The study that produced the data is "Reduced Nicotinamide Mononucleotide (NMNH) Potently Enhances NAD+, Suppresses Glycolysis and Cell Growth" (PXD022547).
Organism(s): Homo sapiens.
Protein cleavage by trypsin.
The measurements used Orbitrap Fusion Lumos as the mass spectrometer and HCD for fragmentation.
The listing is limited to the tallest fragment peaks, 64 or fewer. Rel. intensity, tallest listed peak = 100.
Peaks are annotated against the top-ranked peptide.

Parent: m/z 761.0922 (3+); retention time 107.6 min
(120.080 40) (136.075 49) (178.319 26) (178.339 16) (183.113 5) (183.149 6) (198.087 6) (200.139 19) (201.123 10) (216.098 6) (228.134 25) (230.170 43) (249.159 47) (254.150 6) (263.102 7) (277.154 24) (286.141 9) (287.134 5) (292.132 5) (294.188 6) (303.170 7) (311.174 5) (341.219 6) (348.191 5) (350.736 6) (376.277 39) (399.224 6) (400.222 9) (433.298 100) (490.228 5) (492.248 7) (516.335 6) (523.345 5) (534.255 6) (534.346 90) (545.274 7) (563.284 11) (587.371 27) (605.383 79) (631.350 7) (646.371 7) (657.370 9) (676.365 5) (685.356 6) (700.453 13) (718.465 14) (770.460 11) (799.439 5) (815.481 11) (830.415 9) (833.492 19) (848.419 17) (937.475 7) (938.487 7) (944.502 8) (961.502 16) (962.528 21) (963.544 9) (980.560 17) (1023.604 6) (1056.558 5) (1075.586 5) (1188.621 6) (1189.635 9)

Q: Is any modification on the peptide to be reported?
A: Yes. The peptide carries the following: a TMT 6/10/11-plex tag on K20.

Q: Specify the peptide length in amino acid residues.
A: 20 residues long.

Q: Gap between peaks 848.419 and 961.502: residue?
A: Here the gap is 113.083, a match for leucine or isoleucine (L/I) with its residue mass of 113.084.

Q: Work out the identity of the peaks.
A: y1 (376.277), y2 (433.298), y3 (534.346), y4 (605.383), y5 (718.465), y6 (833.492), y7 (980.560), b2 (277.154), b3 (348.191), b5 (492.248), b6 (563.284), b7 (676.365), b9 (848.419), b10 (961.502), b12 (1188.621), y3-H2O (516.335), y4-H2O (587.371), y4-H2O 2+ (294.188), y5-H2O (700.453), y5-H2O 2+ (350.736), y6-H2O (815.481), y7-NH3 (963.544), b6-H2O (545.274), b9-H2O (830.415), a2 (249.159), ASG-H2O internal (198.087), IN-CO internal (200.139), ASG internal (216.098), IN internal (228.134), FD internal (263.102), IDG internal (286.141), ASGA internal (287.134), IIN internal (341.219), IDGI internal (399.224), NIFD internal (490.228), Imm-F (120.080), Imm-Y (136.075), tag ion (230.170)

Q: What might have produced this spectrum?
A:
  YLASGAIDGIINIFDIATGK[TMT6plex]: 99%

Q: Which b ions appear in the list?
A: b2, b3, b5, b6, b7, b9, b10 and b12.

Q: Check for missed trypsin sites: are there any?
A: The peptide contains none.

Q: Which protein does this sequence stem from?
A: Superkiller complex protein 8 (SKIC8, Q9GZS3), residues 162 to 181.

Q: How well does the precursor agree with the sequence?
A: The computed m/z is 761.0929; the error is therefore -0.9 ppm.